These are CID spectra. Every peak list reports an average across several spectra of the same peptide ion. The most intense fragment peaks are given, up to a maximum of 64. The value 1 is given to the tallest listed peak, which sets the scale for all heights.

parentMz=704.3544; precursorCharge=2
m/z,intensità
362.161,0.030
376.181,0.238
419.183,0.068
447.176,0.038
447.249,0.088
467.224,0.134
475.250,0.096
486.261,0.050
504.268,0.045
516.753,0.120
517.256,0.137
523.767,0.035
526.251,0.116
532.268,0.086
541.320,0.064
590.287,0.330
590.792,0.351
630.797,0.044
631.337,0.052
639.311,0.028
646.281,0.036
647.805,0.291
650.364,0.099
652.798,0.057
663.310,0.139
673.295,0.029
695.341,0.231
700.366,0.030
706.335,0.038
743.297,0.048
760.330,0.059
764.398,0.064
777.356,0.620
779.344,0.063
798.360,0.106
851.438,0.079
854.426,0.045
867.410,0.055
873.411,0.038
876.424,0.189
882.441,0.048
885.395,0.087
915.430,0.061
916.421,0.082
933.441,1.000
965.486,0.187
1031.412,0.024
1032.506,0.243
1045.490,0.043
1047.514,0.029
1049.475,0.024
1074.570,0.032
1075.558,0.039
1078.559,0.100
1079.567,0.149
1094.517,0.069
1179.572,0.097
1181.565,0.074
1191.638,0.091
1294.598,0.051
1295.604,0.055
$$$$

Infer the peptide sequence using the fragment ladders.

With a charge of 2+, the precursor at m/z 704.3544 amounts to 1406.694 Da as a neutral molecule.

The y series is read from the C-terminus and starts from water plus a proton (19.018):
y 526.251: +507.233 = a stretch that the mass alone does not identify
y 663.310: +137.059 = H
y 777.356: +114.046 = N
y 876.424: +99.068 = V
y 933.441: +57.017 = G
y 1032.506: +99.065 = V
y 1179.572: +147.066 = F
y 1294.598: +115.026 = D
Going from the last y ion to the whole peptide (MH+): 113.10 = L/I

b series, read from the N-terminus, starting from a proton (1.007):
b 376.181: +375.174 = a stretch that the mass alone does not identify
b 475.250: +99.069 = V
b 532.268: +57.018 = G
b 631.337: +99.069 = V
b 882.441: +251.104 = possibly H + N
b 1045.490: +163.049 = Y
How far from the last b ion to MH+ minus water? 344.20 = a stretch that the mass alone does not identify

These singly charged ions give only part of the sequence: LDFVGVNHY[gap 344.20]. L stands for leucine or isoleucine, which have the same mass.

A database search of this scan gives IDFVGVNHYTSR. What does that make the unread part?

344.20 = TSR (calculated 344.181)
Peptide mass: 1406.694 Da (calculated).

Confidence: 0.99
Ions assigned: 362.161 is internal DFV | 376.181 is b3 | 419.183 is internal DFVG | 447.249 is a4 | 467.224 is y8(2+) | 475.250 is b4 | 504.268 is a5 | 516.753 is y9(2+) | 517.256 is y9(2+) isotope | 526.251 is y4 | 532.268 is b5 | 590.287 is y10(2+) | 590.792 is y10(2+) isotope | 631.337 is b6 | 646.281 is y5-NH3 | 647.805 is y11(2+) | 663.310 is y5 | 695.341 is precursor-H2O(2+) | 760.330 is y6-NH3 | 777.356 is y6 | 876.424 is y7 | 882.441 is b8 | 915.430 is y8-H2O | 916.421 is y8-NH3 | 933.441 is y8 | 1032.506 is y9 | 1045.490 is b9 | 1179.572 is y10 | 1294.598 is y11 | 1295.604 is y11 isotope